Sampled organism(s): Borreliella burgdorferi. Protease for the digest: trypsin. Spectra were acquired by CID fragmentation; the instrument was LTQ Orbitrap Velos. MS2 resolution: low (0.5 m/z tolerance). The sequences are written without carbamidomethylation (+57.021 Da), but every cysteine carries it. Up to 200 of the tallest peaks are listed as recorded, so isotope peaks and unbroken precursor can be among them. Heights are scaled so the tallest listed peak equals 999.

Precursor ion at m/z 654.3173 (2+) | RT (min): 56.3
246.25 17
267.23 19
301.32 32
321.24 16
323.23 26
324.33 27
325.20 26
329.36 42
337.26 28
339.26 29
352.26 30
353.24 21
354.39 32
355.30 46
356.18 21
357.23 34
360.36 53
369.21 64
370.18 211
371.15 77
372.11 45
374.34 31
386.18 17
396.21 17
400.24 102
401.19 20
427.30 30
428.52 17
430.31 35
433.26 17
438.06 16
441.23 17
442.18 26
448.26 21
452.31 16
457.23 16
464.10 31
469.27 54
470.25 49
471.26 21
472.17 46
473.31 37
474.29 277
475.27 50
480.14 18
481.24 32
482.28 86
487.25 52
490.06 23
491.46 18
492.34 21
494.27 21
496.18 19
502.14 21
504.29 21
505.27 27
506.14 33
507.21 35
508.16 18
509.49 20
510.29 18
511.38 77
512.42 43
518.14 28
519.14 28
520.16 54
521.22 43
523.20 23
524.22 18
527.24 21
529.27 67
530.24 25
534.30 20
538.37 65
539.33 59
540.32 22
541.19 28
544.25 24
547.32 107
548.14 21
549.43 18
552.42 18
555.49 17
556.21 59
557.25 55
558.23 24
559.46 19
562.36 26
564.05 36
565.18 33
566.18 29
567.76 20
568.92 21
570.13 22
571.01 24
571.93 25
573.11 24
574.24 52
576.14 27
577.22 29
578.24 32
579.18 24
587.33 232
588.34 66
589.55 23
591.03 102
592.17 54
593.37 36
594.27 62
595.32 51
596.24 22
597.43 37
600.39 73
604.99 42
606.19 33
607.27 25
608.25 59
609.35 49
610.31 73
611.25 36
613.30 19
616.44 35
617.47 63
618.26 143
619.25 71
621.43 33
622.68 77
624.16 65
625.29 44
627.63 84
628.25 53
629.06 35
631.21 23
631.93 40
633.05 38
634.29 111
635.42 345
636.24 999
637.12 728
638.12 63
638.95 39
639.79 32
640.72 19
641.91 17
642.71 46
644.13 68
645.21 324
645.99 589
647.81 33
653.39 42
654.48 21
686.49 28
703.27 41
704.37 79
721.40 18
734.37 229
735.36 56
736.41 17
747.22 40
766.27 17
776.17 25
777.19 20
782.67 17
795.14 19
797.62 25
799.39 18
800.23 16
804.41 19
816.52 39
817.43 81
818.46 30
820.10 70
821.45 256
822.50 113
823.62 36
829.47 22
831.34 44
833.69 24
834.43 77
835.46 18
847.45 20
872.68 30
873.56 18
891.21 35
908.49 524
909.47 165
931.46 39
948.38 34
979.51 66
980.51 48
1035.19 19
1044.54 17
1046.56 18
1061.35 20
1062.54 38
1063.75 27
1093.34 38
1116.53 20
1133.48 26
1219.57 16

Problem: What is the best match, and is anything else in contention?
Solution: VDNASSFLNNAR 0.99

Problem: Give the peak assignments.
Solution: y8 = 908.49 | p-H2O²⁺ = 645.21 | y4 = 474.29 | y7 = 821.45 | y5 = 587.33 | y6 = 734.37 | y8 iso1 = 909.47 | y7 iso1 = 822.50 | y10²⁺ = 547.32 | b4 = 400.24 | b8-NH3 = 817.43 | b7-NH3 = 704.37 | b8 = 834.43 | y5 iso1 = 588.34 | y9 = 979.51 | y6 iso1 = 735.36 | b5-H2O = 469.27 | b6 = 574.24 | b5 = 487.25 | y4 iso1 = 475.27 | y9 iso1 = 980.51 | b9-NH3 = 931.46 | b10 = 1062.54 | b9 = 948.38 | b8-NH3 iso1 = 818.46 | b11 = 1133.48 | b11-NH3 = 1116.53 | b4 iso1 = 401.19 | b8 iso1 = 835.46

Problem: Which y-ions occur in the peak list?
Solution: y4, y5, y6, y7, y8, y9 and y10.

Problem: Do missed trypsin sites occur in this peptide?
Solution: Zero missed sites.

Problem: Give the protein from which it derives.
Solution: Immunogenic protein P37 (BB_K45, O50846), residues 162 to 173.

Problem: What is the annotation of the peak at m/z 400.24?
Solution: m/z 400.24 is b4: the first 4 residues (VDNA), charge 1+.